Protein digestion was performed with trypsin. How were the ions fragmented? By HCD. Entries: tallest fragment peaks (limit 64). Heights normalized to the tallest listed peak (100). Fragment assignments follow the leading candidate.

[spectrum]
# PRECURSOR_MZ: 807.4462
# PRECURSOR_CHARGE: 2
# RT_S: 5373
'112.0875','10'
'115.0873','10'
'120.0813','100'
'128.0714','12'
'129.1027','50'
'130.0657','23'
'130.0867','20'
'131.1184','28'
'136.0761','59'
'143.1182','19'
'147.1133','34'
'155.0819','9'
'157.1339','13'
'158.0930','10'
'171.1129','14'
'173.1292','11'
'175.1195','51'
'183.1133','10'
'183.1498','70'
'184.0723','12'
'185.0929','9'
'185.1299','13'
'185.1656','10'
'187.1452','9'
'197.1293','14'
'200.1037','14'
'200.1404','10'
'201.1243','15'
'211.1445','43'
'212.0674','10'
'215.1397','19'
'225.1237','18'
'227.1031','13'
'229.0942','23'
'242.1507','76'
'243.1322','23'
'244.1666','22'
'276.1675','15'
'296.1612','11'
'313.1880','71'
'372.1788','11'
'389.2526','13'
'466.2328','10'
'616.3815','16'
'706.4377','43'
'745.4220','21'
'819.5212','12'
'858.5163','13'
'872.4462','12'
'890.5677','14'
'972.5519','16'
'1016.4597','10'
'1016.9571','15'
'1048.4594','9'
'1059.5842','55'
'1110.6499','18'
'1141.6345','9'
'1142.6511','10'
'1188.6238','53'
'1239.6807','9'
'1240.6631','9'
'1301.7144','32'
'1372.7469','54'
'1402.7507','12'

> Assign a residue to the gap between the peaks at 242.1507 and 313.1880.
Peak-to-peak difference 71.0373; matches alanine (A), residue mass 71.0371.

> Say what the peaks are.
175.1195: y1 +R, 276.1675: y2 +T, 389.2526: y3 +L, 616.3815: y5 +NL, 745.4220: y6 +E, 972.5519: y8 +NL, 1059.5842: y9 +S, 1188.6238: y10 +E, 1301.7144: y11 +L, 1372.7469: y12 +A, 242.1507: b2 +IQ, 313.1880: b3 +A, 158.0930: y1-NH3, 225.1237: b2-NH3, 296.1612: b3-NH3, 112.0875: immonium R-NH3

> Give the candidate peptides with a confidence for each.
1) IQALESNLENLLTR 99%

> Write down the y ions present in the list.
y1, y2, y3, y5, y6, y8, y9, y10, y11 and y12.

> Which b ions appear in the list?
b2 and b3.

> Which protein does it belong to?
TBC1 domain family member 4 (TBC1D4, O60343), residues 1227 to 1240.

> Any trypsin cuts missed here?
None present.